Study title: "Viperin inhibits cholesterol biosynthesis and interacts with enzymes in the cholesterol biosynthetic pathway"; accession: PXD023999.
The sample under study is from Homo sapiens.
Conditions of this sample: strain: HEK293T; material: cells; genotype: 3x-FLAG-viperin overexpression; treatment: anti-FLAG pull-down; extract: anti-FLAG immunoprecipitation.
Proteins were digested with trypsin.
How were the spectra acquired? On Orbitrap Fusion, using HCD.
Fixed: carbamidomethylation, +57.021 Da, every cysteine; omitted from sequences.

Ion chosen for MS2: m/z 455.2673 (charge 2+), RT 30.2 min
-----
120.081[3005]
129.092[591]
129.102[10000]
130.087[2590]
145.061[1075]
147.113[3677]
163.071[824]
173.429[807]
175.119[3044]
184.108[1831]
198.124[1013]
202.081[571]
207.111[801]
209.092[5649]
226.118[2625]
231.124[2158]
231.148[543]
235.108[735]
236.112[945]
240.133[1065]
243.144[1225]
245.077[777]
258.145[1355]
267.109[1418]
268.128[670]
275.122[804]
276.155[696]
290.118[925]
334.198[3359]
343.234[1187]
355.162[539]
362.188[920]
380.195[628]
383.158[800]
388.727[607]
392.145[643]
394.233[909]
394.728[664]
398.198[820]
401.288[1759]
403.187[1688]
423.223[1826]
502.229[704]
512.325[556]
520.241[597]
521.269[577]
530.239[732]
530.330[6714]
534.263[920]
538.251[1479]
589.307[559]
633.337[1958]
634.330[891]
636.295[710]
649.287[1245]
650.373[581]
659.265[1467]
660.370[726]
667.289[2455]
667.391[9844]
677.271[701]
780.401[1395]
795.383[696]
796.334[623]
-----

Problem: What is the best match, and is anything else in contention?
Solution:
#1 NKHEIIR | very likely, 90%

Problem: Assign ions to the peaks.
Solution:
| m/z | ion |
|---|---|
| 175.119 | y1 |
| 226.118 | b2-NH3 |
| 243.144 | b2 |
| 334.198 | y5²⁺ |
| 380.195 | int(HEI) |
| 401.288 | y3 |
| 512.325 | y4-H2O |
| 530.330 | y4 |
| 667.391 | y5 |